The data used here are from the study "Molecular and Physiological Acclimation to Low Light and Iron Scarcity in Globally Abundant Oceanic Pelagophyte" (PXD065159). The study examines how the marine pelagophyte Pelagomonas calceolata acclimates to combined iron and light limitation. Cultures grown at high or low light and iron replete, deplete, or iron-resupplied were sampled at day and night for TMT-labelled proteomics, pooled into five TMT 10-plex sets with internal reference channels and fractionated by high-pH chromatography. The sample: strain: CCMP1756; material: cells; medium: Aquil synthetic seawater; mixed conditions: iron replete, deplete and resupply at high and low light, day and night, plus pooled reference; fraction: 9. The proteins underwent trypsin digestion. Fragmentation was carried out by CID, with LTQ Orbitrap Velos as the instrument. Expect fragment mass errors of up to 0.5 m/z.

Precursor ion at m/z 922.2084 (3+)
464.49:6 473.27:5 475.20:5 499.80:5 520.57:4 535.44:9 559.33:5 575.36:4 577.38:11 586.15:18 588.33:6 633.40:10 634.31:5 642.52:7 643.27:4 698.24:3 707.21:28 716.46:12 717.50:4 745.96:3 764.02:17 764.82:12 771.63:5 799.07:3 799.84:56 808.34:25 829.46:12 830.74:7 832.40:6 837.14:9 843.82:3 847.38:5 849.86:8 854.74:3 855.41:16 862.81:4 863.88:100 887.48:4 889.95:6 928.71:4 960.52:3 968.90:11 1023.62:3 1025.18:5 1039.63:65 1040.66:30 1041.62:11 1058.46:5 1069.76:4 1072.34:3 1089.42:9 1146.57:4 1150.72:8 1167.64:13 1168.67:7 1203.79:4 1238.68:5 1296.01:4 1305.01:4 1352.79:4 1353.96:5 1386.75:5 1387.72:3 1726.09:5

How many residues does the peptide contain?
Length: 21 residues.

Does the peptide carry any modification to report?
Yes, the peptide bears a TMT 6/10/11-plex tag on the N-terminus and a TMT 6/10/11-plex tag on K2.

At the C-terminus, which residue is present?
Arginine (R).

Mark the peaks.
{"b4^2": 464.49, "y4": 475.20, "b6^2": 535.44, "b7^2": 586.15, "y5": 588.33, "b8-18^2": 633.40, "b8^2": 642.52, "b9^2": 707.21, "y6": 716.46, "y6 M+1": 717.50, "b10^2": 764.02, "b11^2": 799.84, "y7": 829.46, "b12^2": 863.88, "b14^2": 968.90, "b15^2": 1025.18, "y9": 1039.63, "y9 M+1": 1040.66, "b6": 1069.76, "b16^2": 1089.42, "y10": 1167.64, "y10 M+1": 1168.67, "y11": 1238.68, "b20^2": 1296.01, "y12": 1352.79, "b12": 1726.09}

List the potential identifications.
[TMT6plex]-NK[TMT6plex]IIAATIENAQPILQIDNAR
Estimated confidence: 99%

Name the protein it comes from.
Keratin, type I cytoskeletal 16 (KRT16, P08779, Homo sapiens), residues 176 to 196.

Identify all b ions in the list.
b4, b6, b7, b8, b9, b10, b11, b12, b14, b15, b16 and b20.